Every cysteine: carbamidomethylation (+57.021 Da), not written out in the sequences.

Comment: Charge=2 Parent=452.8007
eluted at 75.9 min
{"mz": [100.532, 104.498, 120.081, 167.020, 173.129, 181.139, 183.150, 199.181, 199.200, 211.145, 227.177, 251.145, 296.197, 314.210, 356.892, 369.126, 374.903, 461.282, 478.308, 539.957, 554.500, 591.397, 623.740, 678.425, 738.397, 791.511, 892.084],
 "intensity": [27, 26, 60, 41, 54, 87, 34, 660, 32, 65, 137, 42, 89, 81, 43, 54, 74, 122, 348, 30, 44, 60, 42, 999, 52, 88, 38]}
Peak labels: 181.139 is y1; 478.308 is y4; 591.397 is y5; 296.197 is y5++; 678.425 is y6; 791.511 is y7; 227.177 is b2; 314.210 is b3; 251.145 is y2-NH3; 461.282 is y4-NH3; 199.181 is a2; 183.150 is internal LP-CO; 211.145 is internal LP
Best hit: LISLPLSR(+6), probability 0.99
Modified residues: a heavy SILAC label on R8
Formula: C35[13C]6H75N11O11
Share of listed intensity explained: 82%
Source protein: Chromatin accessibility complex protein 1 (CHRAC1, Q9NRG0)
Residues: 16-23
Species: Homo sapiens
Stretches of unproven order: P5-S7

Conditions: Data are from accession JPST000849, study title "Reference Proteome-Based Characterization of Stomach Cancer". Taxon: Homo sapiens. The digesting enzyme was trypsin. Spectra from Q Exactive, fragmentation method HCD.